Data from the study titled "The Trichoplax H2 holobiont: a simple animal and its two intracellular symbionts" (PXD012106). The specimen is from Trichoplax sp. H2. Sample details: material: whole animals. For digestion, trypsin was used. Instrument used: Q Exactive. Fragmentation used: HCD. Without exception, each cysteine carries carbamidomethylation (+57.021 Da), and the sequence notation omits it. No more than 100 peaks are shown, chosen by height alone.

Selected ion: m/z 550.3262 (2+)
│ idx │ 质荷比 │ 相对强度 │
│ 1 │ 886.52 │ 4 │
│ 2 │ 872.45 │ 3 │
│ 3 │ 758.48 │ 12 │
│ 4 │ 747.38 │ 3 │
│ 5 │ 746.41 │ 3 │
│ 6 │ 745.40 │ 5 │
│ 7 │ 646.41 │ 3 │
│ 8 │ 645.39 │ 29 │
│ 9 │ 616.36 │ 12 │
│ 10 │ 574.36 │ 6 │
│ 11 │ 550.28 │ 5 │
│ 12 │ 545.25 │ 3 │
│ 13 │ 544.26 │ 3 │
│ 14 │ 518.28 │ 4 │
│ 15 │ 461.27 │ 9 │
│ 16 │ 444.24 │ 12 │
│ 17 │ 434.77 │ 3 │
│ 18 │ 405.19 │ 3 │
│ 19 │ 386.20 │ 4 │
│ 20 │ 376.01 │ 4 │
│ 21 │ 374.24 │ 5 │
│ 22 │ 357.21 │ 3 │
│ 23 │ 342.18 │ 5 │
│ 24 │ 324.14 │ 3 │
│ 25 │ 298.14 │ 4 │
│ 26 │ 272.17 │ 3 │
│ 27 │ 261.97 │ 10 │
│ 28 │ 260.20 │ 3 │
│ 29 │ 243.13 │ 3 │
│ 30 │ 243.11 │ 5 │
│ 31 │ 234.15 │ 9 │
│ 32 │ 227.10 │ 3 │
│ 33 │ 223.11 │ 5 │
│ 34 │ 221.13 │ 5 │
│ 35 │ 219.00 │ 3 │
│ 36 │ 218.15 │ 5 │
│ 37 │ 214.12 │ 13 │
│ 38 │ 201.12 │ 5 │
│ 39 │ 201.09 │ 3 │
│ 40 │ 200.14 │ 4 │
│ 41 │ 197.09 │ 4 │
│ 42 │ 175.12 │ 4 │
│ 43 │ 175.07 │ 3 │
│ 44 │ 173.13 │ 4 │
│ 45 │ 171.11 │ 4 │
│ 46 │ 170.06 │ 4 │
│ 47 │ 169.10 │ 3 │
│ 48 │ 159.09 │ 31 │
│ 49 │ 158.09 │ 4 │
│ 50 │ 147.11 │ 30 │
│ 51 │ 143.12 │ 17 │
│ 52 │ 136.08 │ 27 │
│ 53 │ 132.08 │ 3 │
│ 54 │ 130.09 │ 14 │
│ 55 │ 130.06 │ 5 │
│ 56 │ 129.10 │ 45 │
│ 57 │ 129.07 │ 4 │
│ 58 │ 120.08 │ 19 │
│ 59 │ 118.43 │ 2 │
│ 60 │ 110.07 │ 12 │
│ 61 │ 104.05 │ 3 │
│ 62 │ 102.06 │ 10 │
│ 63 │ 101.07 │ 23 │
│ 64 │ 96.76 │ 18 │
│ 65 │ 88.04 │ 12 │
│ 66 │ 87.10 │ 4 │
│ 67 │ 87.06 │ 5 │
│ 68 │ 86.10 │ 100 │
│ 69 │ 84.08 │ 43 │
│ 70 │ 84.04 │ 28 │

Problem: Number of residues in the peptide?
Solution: A total of 10 residues.

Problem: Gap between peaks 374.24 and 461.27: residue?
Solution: It works out to 87.03, which fits serine (S) (residue mass 87.03).

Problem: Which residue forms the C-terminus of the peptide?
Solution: Residue: lysine (K).

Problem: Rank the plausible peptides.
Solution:
* VNQLAISNIK - 0.99

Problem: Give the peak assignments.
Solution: immonium Q-NH3 84.04, immonium K-NH3 84.08, immonium L/I 86.10, immonium N 87.06, immonium L/I 13C 87.10, immonium Q 101.07, y_1-H2O 129.10, y_1-NH3 130.09, y_1 147.11, b_2-NH3 197.09, b_2 214.12, y_2 260.20, b_3 342.18, y_3-NH3 357.21, y_3 374.24, internal-AISN 386.20, y_8-H2O(2+) 434.77, y_4-NH3 444.24, y_4 461.27, y_5 574.36, y_6 645.39, y_7 758.48

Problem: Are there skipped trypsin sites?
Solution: No site was missed.

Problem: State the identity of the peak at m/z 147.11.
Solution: mz=147.11; ion=y_1; description=the last residue (K), charge 1+

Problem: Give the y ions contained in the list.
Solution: y1, y2, y3, y4, y5, y6 and y7.

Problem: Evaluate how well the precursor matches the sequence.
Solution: Taking 550.3271 as the calculated m/z, the error equals -1.7 ppm.